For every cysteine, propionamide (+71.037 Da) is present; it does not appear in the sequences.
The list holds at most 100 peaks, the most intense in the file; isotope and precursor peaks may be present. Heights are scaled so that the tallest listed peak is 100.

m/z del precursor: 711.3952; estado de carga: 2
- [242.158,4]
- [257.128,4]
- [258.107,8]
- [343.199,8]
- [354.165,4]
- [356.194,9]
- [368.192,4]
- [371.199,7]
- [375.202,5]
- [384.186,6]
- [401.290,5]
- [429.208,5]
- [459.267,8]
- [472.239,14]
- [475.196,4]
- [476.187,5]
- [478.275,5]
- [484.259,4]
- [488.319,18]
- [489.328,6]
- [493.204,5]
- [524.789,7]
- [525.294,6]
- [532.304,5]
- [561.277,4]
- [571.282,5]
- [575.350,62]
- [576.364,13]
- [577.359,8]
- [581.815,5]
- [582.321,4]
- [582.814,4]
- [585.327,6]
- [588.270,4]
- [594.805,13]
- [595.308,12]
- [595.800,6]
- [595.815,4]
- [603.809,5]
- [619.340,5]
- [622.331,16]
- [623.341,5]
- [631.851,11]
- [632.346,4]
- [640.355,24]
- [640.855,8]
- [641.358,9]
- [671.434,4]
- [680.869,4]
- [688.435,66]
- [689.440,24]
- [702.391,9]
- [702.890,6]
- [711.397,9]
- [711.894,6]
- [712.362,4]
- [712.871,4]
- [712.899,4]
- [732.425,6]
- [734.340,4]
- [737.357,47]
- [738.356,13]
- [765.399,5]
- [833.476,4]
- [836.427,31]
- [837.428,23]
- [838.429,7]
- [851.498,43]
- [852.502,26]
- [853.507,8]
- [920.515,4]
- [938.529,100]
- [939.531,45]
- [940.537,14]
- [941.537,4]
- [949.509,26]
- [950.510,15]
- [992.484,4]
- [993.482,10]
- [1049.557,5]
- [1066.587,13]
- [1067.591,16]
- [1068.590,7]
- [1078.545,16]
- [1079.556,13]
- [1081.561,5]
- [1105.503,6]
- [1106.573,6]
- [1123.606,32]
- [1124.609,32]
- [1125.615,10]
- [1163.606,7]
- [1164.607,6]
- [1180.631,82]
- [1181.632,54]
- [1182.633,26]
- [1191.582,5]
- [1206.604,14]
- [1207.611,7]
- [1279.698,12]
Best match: AAVGGQSYLSSILR [firm, 99%]
Chemical formula: C62H104N18O20; Calculated monoisotopic mass: 1420.7674 Da; Precursor mass error: +5.9 ppm; Matched intensity: 61%; Bond coverage: 10 of 13; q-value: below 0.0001; Specificity: one end was not made by the enzyme
Annotated peaks: 401.29 -> y3; 488.32 -> y4; 575.35 -> y5; 688.44 -> y6; 851.50 -> y7; 938.53 -> y8; 1066.59 -> y9; 1123.61 -> y10; 1180.63 -> y11; 1279.70 -> y12; 640.36 -> y12(2+); 356.19 -> b5; 571.28 -> b7; 734.34 -> b8; 920.52 -> y8-H2O; 1049.56 -> y9-NH3; 524.79 -> y9-H2O(2+); 1106.57 -> y10-NH3; 1163.61 -> y11-NH3; 581.82 -> y11-H2O(2+); 702.39 -> precursor-H2O(2+); 525.29 -> y9-H2O(2+)+i; 582.32 -> y11-H2O(2+)+i; 640.86 -> y12(2+)+i; 641.36 -> y12(2+)+2i; 689.44 -> y6+i; 702.89 -> precursor-H2O(2+)+i; 852.50 -> y7+i; 853.51 -> y7+2i; 939.53 -> y8+i; 940.54 -> y8+2i; 941.54 -> y8+3i; 1067.59 -> y9+i; 1068.59 -> y9+2i; 1124.61 -> y10+i; 1125.62 -> y10+2i; 1164.61 -> y11-NH3+i; 1181.63 -> y11+i; 1182.63 -> y11+2i

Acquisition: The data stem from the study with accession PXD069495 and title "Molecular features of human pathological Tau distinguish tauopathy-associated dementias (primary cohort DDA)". The sample derives from Homo sapiens. Experimental condition: material: cerebral cortex; clinical group: chronic traumatic encephalopathy; extract: sarkosyl-insoluble fraction. The protease used was trypsin. The data come from timsTOF Pro.